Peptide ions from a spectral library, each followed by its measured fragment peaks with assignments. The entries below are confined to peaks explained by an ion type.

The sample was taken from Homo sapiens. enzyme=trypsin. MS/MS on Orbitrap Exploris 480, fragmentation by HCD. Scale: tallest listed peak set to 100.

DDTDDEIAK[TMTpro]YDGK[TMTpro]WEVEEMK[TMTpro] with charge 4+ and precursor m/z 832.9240
'136.076' '20' "immonium Y"
'159.092' '20' "immonium W"
'203.066' '20' "a2"
'231.061' '42' "b2"
'305.214' '68' "whole tag"
'314.098' '18' "b3-H2O"
'332.109' '37' "b3"
'342.093' '8' "internal DDE-H2O"
'358.161' '7' "internal DEI"
'360.104' '18' "internal DDE"
'429.125' '11' "b4-H2O"
'447.136' '15' "b4"
'451.320' '100' "y1"
'461.152' '11' "internal TDDE"
'544.152' '17' "b5-H2O"
'562.163' '14' "b5"
'582.360' '41' "y2"
'605.357' '9' "internal DGK[TMTpro]"
'617.431' '14' "internal IAK[TMTpro]"
'673.195' '20' "b6-H2O"
'691.206' '23' "b6"
'711.402' '39' "y3"
'768.421' '7' "internal K[TMTpro]YDG"
'782.437' '21' "internal AK[TMTpro]YD"
'805.452' '10' "internal GK[TMTpro]WE"
'818.789' '7' "y12^3"
'822.436' '5' "y4-H2O"
'840.446' '31' "y4"
'842.466' '13' "y13^3"
'872.481' '20' "y9^2"
'929.998' '12' "y10^2"
'939.515' '20' "y5"
'1011.529' '13' "y11^2"
'1068.558' '10' "y6"
'1254.630' '6' "y7"
Probability: 0.99

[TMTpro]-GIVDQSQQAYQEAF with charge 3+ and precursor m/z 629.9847
'120.081' '100' "immonium F"
'136.076' '54' "immonium Y"
'166.086' '83' "y1"
'172.108' '4' "internal QA-CO"
'173.092' '4' "internal EA-CO"
'183.077' '3' "internal EA-H2O"
'198.087' '6' "internal QS-H2O"
'200.103' '7' "internal QA"
'201.087' '4' "internal EA"
'207.113' '6' "internal AY-CO"
'215.102' '10' "internal VD"
'216.098' '11' "internal QS"
'230.113' '4' "internal QE-CO"
'235.108' '3' "internal AY"
'237.123' '15' "y2"
'240.098' '13' "internal QE-H2O"
'244.093' '14' "internal DQ"
'257.124' '7' "internal QQ"
'258.108' '15' "internal QE"
'292.129' '13' "internal YQ"
'305.214' '7' "whole tag"
'311.135' '9' "internal QEA-H2O"
'326.146' '2' "internal QSQ-H2O"
'328.161' '2' "internal QQA"
'329.145' '4' "internal QEA"
'344.156' '5' "internal QSQ"
'362.236' '22' "b1"
'363.166' '5' "internal QAY"
'415.193' '3' "internal SQQA"
'421.171' '4' "internal YQE"
'447.325' '17' "a2"
'475.320' '79' "b2"
'476.212' '2' "y4-H2O"
'546.393' '5' "a3"
'574.388' '65' "b3"
'689.415' '51' "b4"
'789.479' '3' "a5"
'817.474' '27' "b5"
'876.510' '3' "a6"
'886.495' '8' "b6-H2O"
'904.506' '15' "b6"
'1004.568' '3' "a7"
'1014.556' '5' "b7-H2O"
'1015.546' '3' "b7-NH3"
'1032.564' '10' "b7"
'1160.623' '3' "b8"
'1231.659' '3' "b9"
Probability: 0.99